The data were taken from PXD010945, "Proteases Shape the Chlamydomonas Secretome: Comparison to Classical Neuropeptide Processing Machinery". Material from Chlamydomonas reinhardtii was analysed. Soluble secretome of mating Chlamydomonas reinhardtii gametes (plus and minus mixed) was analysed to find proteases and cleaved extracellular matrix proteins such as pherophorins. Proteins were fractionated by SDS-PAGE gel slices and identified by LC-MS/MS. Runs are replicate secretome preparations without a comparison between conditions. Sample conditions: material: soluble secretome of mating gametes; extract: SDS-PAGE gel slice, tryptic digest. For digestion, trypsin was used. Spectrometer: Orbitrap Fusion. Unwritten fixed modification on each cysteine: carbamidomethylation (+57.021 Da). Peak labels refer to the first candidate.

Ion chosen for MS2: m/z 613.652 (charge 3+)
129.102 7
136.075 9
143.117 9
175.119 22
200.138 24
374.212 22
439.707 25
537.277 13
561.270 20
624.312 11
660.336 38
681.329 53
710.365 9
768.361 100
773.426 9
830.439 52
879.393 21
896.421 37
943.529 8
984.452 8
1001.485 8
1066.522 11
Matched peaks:
136.075 → imm. Y
175.119 → y1
374.212 → y3
439.707 → y8-H2O²⁺
537.277 → y4
561.270 → b5
624.312 → y5
660.336 → b6
681.329 → y6
768.361 → y7
773.426 → b7
830.439 → b8
879.393 → y8-NH3
896.421 → y8
943.529 → b9
1066.522 → y10
Suggested sequence: KM(+15.99)EGVVLGLQSGSYAQR
Posterior probability: 99%
Next best: none
Modifications: oxidation on M2
Chemical formula: C78H131N23O26S
Monoisotopic mass: 1837.9356 Da
Cleavages seen: 11 of 16
Protein match: Uncharacterized protein (CHLRE_08g372000v5, A0A2K3DH99)